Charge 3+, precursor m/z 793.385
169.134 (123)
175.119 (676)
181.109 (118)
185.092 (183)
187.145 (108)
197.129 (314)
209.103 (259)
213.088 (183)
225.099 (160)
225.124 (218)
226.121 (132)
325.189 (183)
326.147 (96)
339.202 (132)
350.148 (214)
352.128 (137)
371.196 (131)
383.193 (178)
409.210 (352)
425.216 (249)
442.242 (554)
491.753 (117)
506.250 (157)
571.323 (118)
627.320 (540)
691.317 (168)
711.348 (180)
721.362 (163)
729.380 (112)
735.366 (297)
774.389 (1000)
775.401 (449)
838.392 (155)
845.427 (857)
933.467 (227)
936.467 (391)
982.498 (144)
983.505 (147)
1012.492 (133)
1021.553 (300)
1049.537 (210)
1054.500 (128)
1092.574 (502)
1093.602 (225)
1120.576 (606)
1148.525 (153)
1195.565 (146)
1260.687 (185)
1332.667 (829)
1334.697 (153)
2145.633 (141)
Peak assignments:
| m/z | ion |
|---|---|
| 175.119 | y1 |
| 691.317 | y6 |
| 838.392 | y7 |
| 225.124 | b2 |
| 383.193 | b4 |
| 711.348 | b7 |
| 936.467 | b9 |
| 1049.537 | b10 |
| 1120.576 | b11 |
| 1332.667 | b13 |
| 735.366 | b14²⁺ |
| 442.242 | y4-CH4SO |
| 627.320 | y6-CH4SO |
| 774.389 | y7-CH4SO |
| 845.427 | y8-CH4SO |
| 197.129 | a2 |
| 1021.553 | a10 |
| 339.202 | PQL internal |
| 350.148 | PDH internal |
Sequence: [-17.0265]-QLGTGDRPQLAPDHAFGQPSM[+15.9949]R - 0.99
Modifications: cyclisation to pyroglutamate on the N-terminus and oxidation on M21
Backbone bonds with an ion: 11 of 21
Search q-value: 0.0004
Precursor neutral mass: 2377.133 Da
Order not shown by the fragments: Q1-L2, G3-T4, G5-R7, P8-Q9, P12-D13, G17-M21

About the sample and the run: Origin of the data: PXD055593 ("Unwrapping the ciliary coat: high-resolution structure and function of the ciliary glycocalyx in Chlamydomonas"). In terms of species, the sample is from Chlamydomonas reinhardtii. Isolated cilia lysed in Tris/SDS buffer with sonication, 60 µg protein digested with trypsin and desalted; nano-LC on a 50 cm C18 column, Q Exactive HF, in-source collision-induced dissociation MS/MS for N-glycopeptide identification. Experimental condition: strain: M32; genotype: wild type; material: isolated cilia. Digestion protease: trypsin. Which instrument and fragmentation? Q Exactive HF and HCD.